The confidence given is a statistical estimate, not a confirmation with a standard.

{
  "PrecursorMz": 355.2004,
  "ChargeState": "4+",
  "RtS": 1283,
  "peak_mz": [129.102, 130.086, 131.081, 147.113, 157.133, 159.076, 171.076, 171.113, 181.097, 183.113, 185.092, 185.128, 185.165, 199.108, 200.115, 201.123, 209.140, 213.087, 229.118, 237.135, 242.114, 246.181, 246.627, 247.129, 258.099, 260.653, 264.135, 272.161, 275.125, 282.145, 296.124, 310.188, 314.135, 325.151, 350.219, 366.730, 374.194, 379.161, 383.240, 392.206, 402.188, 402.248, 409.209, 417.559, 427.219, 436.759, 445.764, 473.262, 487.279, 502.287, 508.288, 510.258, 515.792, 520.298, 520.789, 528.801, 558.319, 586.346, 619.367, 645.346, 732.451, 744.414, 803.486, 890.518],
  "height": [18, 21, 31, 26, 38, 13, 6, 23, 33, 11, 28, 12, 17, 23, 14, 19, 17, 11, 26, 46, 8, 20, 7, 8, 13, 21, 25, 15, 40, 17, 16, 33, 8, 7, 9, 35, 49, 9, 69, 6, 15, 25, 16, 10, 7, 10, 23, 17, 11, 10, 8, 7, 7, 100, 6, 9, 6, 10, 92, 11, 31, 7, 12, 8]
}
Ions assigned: y1 (147.113) | y2 (246.181) | y3 (383.240) | y4 (520.298) | y4++ (260.653) | y5 (619.367) | y5++ (310.188) | y6 (732.451) | y6++ (366.730) | y7 (803.486) | y7++ (402.248) | y8 (890.518) | y8++ (445.764) | b2 (229.118) | b4 (427.219) | y1-H2O (129.102) | y1-NH3 (130.086) | y4-H2O (502.287) | y8-H2O++ (436.759) | y9-H2O++ (487.279) | b4-H2O (409.209) | b5-H2O (510.258) | a2 (201.123) | parent+++ (473.262) | int(SA-CO) (131.081) | int(AI-CO) (157.133) | int(SA) (159.076) | int(PT-CO) (171.113) | int(PT-H2O) (181.097) | int(N[+0.9840]P-CO) (185.092) | int(AI) (185.128) | int(PT) (199.108) | int(VH-CO) (209.140) | int(N[+0.9840]P) (213.087) | int(VH) (237.135) | int(HH-CO) (247.129) | int(SAI) (272.161) | int(HH) (275.125) | int(N[+0.9840]PT-H2O) (296.124) | int(N[+0.9840]PT) (314.135) | int(IVH) (350.219) | int(VHH) (374.194)
Leading candidate: IN[+0.9840]PTTSAIVHHVK
Probability: 95%
Other contenders: -
Mods: deamidation on N2
Explained intensity: 82%
Order not shown by the fragments: I1-N2, P3-T4

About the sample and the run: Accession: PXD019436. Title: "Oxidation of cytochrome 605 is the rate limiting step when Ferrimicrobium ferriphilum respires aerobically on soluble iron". Taxonomy: Ferrimicrobium acidiphilum DSM 19497. The sample: strain: DSM 19497; material: cells. Cleaved with trypsin. Instrument: Orbitrap Fusion, HCD.